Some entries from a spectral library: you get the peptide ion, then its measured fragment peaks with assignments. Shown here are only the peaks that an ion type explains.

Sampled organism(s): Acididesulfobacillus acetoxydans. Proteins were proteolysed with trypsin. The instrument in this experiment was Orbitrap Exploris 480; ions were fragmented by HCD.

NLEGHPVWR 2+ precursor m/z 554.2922
BEGIN PEAKS
102.06|1533 imm E
110.07|2583 imm H
158.09|1666 y1-NH3
175.12|5616 y1
200.14|7620 a2
228.14|3475 b2
431.72|1389 y7-H2O++
440.73|1571 y7++
557.32|9999 y4
694.38|1620 y5
751.41|5964 y6
880.45|7145 y7
END PEAKS
Certainty: 99%

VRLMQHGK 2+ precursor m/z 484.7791
BEGIN PEAKS
101.11|452 imm K
110.07|7033 imm H
129.10|3644 y1-H2O
130.09|1227 y1-NH3
147.11|1939 y1
186.12|1724 y2-H2O
187.11|477 y2-NH3
195.09|904 HG internal
204.14|7833 y2
239.15|1591 b2-NH3
256.18|581 b2
323.18|657 y3-H2O
341.20|2297 y3
352.24|385 b3-NH3
383.21|2869 b6++
411.73|4349 b7++
435.24|474 y7++
452.23|432 y4-NH3
469.26|328 y4
472.31|516 a4
475.77|5272 precursor-H2O++
476.27|5106 precursor-NH3++
500.30|1444 b4
628.36|9999 b5
713.38|1621 y6
737.43|4246 a6
748.40|306 b6-NH3
765.42|7081 b6
822.45|1966 b7
852.45|414 y7-NH3
END PEAKS
Certainty: 99%